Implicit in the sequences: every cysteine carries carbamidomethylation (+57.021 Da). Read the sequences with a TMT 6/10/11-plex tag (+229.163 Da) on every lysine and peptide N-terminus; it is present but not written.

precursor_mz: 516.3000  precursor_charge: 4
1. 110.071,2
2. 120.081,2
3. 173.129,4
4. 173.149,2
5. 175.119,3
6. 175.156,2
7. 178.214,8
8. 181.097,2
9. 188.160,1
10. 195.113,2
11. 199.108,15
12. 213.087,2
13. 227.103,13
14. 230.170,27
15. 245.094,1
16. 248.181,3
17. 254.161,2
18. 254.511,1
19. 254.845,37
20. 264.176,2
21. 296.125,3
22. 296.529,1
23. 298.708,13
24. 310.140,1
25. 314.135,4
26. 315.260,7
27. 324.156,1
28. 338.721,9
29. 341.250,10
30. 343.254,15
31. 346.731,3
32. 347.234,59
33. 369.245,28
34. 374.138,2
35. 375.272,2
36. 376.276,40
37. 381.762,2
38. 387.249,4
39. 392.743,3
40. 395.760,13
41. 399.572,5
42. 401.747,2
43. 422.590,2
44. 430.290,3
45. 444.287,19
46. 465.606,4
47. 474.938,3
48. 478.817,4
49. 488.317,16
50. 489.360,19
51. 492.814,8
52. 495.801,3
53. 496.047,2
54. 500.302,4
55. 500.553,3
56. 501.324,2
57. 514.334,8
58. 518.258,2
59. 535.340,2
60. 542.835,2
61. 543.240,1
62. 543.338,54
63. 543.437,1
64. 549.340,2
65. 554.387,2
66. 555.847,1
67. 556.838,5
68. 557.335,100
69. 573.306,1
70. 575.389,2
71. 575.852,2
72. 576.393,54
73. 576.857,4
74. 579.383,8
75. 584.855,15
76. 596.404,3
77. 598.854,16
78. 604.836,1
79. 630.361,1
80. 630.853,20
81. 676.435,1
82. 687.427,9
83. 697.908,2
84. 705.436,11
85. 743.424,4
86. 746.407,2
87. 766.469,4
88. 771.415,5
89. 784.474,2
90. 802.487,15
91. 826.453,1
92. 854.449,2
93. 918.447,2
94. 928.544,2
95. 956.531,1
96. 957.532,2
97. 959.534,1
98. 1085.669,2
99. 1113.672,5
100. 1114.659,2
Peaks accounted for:
b(8)++	557.335
b(4)++	347.234
y(3)	576.393
y(1)	376.276
tag ion	230.170
b(9)++	630.853
y(2)	489.360
b(6)++	444.287
b(1)	343.254
PE-CO internal	199.108
y(5)	802.487
PE internal	227.103
b(5)++	395.760
b(3)++	298.708
y(4)	705.436
b(4)-NH3++	338.721
y(4)-H2O	687.427
b(7)++	492.814
b(3)-NH3	579.383
a(1)	315.260
b(8)	1113.672
b(5)-NH3++	387.249
precursor-CH4SO++++	500.302
PES internal	314.135
b(3)	596.404
precursor-CH4SO++++ isotope	500.553
y(5)-H2O++	392.743
PES-H2O internal	296.125
PR internal	254.161
y(5)-H2O	784.474
PEM[+15.9949] internal	374.138
a(8)	1085.669
y(5)++	401.747
PPPPE internal	518.258
PP internal	195.113
PPE internal	324.156
b(4)-NH3	676.435
M[+15.9949]P internal	245.094
Top candidate: LPRPPPPEM[+15.9949]PESLK
Confidence: almost certain, 99%
Also possible: none
Modified residues: oxidation on M9 | Molecular formula: C88[13C]8H158N20[15N]2O25S | Theoretical neutral mass: 2061.1698 Da | Protein match: Solute carrier family 25 member 3 (Slc25a3, Q8VEM8) | Location: 337-350 | Taxon: Mus musculus

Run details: Origin (species): Mus musculus. Sample details: run type: fraction series; material: soleus muscle. Digested with trypsin. Peptides were fragmented with HCD and the spectra were recorded on LTQ Orbitrap Elite.